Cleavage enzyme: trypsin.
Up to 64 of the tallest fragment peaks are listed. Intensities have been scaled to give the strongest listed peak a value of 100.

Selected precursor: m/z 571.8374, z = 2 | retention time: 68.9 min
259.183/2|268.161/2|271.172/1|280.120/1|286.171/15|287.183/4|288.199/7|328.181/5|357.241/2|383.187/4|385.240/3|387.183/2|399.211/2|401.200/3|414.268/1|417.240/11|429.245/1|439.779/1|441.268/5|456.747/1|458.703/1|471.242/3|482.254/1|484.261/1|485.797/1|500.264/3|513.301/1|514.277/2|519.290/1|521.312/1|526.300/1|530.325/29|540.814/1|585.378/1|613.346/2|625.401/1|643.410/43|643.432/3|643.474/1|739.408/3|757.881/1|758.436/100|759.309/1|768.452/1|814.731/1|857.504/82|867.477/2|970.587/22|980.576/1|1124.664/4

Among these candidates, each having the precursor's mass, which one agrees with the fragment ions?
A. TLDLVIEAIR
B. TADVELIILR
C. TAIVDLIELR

The answer is C. The counts of b and y ions that match are 2 for A, 5 for B and 13 for C.

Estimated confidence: very high
Assigned peaks: b(3)-H2O+ = 268.161; y(2)-NH3+ = 271.172; b(3)+ = 286.171; y(2)+ = 288.199; internal-IVD = 328.181; b(4)+ = 385.240; y(3)+ = 417.240; y(7)++ = 429.245; internal-IVDL = 441.268; internal-DLIE = 471.242; b(5)-H2O+ = 482.254; y(8)++ = 485.797; b(5)+ = 500.264; y(4)-NH3+ = 513.301; y(9)++ = 521.312; y(4)+ = 530.325; b(6)+ = 613.346; y(5)-H2O+ = 625.401; y(5)+ = 643.410; y(6)+ = 758.436; y(7)+ = 857.504; y(8)+ = 970.587